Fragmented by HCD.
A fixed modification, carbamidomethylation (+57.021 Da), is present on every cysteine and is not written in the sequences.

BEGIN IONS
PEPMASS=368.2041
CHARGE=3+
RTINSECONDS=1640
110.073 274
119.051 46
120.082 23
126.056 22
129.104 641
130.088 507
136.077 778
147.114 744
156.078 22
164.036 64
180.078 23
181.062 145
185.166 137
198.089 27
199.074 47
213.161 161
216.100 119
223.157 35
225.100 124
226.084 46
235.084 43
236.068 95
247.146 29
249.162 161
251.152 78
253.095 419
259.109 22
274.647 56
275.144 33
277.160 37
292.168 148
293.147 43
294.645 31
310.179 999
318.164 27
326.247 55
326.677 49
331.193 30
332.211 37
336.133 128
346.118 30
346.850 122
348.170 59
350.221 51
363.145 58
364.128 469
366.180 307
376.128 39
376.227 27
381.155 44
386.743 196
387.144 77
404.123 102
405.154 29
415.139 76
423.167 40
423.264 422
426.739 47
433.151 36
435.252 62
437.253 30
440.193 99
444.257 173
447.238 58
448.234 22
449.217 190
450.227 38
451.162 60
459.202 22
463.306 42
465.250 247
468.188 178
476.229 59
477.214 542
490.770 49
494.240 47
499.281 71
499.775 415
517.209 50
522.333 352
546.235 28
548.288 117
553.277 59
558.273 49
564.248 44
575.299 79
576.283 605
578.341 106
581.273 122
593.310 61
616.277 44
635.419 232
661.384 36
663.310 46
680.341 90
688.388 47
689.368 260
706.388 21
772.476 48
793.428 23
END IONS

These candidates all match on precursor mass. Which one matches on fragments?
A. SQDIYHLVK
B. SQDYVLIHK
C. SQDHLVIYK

Chosen: C (SQDHLVIYK). Count of matched b and y ions: 5 for A, 5 for B and 13 for C.

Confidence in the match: almost certain
Matched peaks: immonium H 110.073 | y1-H2O 129.104 | y1-NH3 130.088 | immonium Y 136.077 | y1 147.114 | internal LV-CO 185.166 | b2-H2O 198.089 | b2-NH3 199.074 | internal LV 213.161 | b2 216.100 | internal HL-CO 223.157 | internal DH-CO 225.100 | b4-NH3 2+ 226.084 | internal HL 251.152 | internal DH 253.095 | y2-H2O 292.168 | y2 310.179 | internal LVI 326.247 | internal HLV 350.221 | internal DHL 366.180 | internal VIY 376.227 | internal QDH 381.155 | y6 2+ 386.743 | y3 423.264 | y7-H2O 2+ 435.252 | a4 440.193 | y7 2+ 444.257 | b4-NH3 451.162 | internal HLVI 463.306 | internal DHLV 465.250 | b4 468.188 | internal QDHL 494.240 | y8-H2O 2+ 499.281 | y8-NH3 2+ 499.775 | y4 522.333 | a5 553.277 | b5-NH3 564.248 | b5 581.273 | y5 635.419 | b6-NH3 663.310 | b6 680.341 | y6 772.476 | b7 793.428